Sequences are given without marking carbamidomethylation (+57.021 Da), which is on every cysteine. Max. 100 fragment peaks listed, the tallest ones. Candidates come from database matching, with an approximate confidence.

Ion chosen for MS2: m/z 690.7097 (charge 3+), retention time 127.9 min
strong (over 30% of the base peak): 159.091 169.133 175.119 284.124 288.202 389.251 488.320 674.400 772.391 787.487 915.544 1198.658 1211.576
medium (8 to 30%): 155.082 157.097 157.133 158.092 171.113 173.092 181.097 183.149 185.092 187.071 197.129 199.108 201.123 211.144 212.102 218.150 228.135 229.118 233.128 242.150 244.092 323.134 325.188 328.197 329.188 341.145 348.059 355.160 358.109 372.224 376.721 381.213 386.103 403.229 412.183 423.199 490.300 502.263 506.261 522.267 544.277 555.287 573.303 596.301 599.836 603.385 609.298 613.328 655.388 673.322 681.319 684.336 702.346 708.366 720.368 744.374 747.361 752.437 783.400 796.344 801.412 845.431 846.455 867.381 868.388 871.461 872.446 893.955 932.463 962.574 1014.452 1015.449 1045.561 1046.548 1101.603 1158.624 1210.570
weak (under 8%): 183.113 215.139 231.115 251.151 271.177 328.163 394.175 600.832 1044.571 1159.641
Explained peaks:
* 175.119 = y1 +R
* 288.202 = y2 +L
* 389.251 = y3 +T
* 488.320 = y4 +V
* 674.400 = y5 +W
* 787.487 = y6 +L
* 915.544 = y8 +GA
* 1044.571 = y9 +E
* 1101.603 = y10 +G
* 1198.658 = y11 +P
* 599.836 = y11++
* 171.113 = b2 +LG
* 702.346 = b7
* 801.412 = b8 +V
* 872.446 = b9 +A
* 158.092 = y1-NH3
* 271.177 = y2-NH3
* 372.224 = y3-NH3
* 329.188 = y5-NH3++
* 684.336 = b7-H2O
* 783.400 = b8-H2O
* 228.135 = internal GVA
* 244.092 = internal GEG
* 284.124 = internal GEP
* 325.188 = internal GVAP
* 341.145 = internal PGEG
* 355.160 = internal APGE
* 412.183 = internal PGEGA
* 502.263 = internal PTFGV
* 573.303 = internal PTFGVA
* 159.091 = immonium W
Assignment: LGEPTFGVAPGEGALWVTLR (0.90)
Molecular formula: C96H148N24O27
Matched intensity: 45%
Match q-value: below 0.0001
Neutral mass: 2069.107 Da
Probably co-isolated: IQSAVNMLPVFADYDIDR (3+, m/z 689.68): b2 242.150, y3 403.229, b6 613.328, y5 681.319, b7 744.374, y6 796.344, y7 867.381, y8 1014.452, y10 1210.570

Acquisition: Organisms in this study: Alteromonas macleodii and Ruegeria pomeroyi DSS-3. Experimental condition: strain: DSS-3; material: cells; medium: acetate. Proteolysis was carried out with trypsin. Mass spectrometer: Orbitrap Fusion.